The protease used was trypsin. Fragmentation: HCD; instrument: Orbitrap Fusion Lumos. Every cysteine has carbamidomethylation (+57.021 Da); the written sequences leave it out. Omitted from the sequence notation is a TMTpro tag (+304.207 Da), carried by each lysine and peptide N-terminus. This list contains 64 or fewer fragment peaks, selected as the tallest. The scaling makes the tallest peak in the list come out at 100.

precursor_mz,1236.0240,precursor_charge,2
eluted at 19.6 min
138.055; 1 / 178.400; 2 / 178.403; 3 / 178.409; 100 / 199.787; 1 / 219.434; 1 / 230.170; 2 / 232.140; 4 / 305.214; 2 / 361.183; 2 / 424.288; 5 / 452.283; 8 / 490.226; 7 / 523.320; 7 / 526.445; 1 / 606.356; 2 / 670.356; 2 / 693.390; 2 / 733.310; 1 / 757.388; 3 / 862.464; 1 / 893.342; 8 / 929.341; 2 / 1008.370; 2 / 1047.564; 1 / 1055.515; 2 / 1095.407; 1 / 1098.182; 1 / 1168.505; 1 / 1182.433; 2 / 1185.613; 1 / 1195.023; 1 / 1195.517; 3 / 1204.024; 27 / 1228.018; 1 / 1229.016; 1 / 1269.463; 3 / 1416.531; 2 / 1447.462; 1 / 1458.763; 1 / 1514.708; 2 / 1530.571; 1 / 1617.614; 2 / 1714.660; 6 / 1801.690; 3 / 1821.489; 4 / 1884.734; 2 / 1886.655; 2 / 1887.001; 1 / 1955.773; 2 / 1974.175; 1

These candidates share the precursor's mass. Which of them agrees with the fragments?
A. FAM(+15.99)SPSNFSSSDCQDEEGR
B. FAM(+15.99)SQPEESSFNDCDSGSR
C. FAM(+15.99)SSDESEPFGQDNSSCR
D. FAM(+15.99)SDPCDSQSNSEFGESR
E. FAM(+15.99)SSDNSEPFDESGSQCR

Option A: FAM(+15.99)SPSNFSSSDCQDEEGR.

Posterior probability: 0.99
Peaks accounted for: 232.140 [y2], 305.214 [tag ion], 361.183 [y3], 424.288 [a1], 452.283 [b1], 490.226 [y4], 523.320 [b2], 606.356 [b3-CH4SO], 670.356 [b3], 693.390 [b4-CH4SO], 733.310 [y6], 757.388 [b4], 893.342 [y7], 1008.370 [y8], 1055.515 [b7], 1095.407 [y9], 1182.433 [y10], 1204.024 [precursor-CH4SO++], 1269.463 [y11], 1416.531 [y12], 1514.708 [b12-CH4SO], 1530.571 [y13], 1617.614 [y14], 1714.660 [y15], 1801.690 [y16], 1884.734 [y17-CH4SO], 1955.773 [y18-CH4SO]